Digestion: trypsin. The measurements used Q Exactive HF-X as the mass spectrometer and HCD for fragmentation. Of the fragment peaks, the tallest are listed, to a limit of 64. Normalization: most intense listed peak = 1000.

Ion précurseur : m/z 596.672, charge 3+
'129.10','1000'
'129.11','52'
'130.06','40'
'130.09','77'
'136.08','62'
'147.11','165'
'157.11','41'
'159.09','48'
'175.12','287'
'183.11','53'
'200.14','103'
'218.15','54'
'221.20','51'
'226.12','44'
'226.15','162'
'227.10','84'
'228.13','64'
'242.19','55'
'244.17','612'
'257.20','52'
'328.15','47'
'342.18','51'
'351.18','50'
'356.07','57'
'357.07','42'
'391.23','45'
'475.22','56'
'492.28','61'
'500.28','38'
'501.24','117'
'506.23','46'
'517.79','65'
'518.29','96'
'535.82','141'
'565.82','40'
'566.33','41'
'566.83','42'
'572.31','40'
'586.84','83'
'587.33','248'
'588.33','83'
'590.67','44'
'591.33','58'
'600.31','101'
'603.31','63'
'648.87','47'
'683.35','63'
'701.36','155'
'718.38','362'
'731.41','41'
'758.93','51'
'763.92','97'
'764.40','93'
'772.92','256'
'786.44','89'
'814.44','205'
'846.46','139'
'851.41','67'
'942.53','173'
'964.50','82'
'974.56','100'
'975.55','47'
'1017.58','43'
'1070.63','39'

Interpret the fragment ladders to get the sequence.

The precursor m/z of 596.672 at charge 3+ translates to a neutral mass of 1786.994 Da.

y ladder, read from the C-terminal end, beginning with water plus a proton (19.018):
y1 147.11: +128.09 = K
y2 244.17: +97.06 = P
y3 391.23: +147.06 = F
y4 492.28: +101.05 = T
y6 718.38: +226.10 = perhaps E + P (order unknown)
y7 846.46: +128.08 = K
y8 974.56: +128.10 = K
The gap from the last y ion to the whole peptide (MH+) is 813.44, which corresponds to a gap, left open

The b series is read from the N-terminus and starts from a proton (1.007):
b(n) 501.24: +500.23 = a gap, left open
b(n) 600.31: +99.07 = V
b(n) 701.36: +101.05 = T
b(n) 814.44: +113.08 = L/I
b(n) 942.53: +128.09 = K
b(n) 1070.63: +128.10 = K

Result: <gap 500.23>VTLKK<gap 226.10>TFPK, incomplete where a mass is shown. Leu and Ile weigh the same, so both are written L.

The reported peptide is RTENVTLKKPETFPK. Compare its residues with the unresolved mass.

Gap 500.23 -> RTEN (500.234)
Gap 226.10 -> PE (226.095)
Calculated mass 1786.994 Da; observed 1786.994 Da.

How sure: 99%
Annotation:
129.10  y1-H2O
129.11  a1
130.09  y1-NH3
147.11  y1
226.15  y2-H2O
227.10  int PE
242.19  int LK
244.17  y2
257.20  int KK
328.15  int PET
342.18  b6-H2O^2
351.18  b6^2
391.23  y3
475.22  int PETF
492.28  y4
501.24  b4
535.82  b9^2
572.31  a5
590.67  p-H2O^3
600.31  b5
603.31  y5-H2O
648.87  b11^2
683.35  b6-H2O
701.36  b6
718.38  y6
763.92  b13-H2O^2
764.40  b13-NH3^2
772.92  b13^2
786.44  a7
814.44  b7
846.46  y7
942.53  b8
974.56  y8
1070.63  b9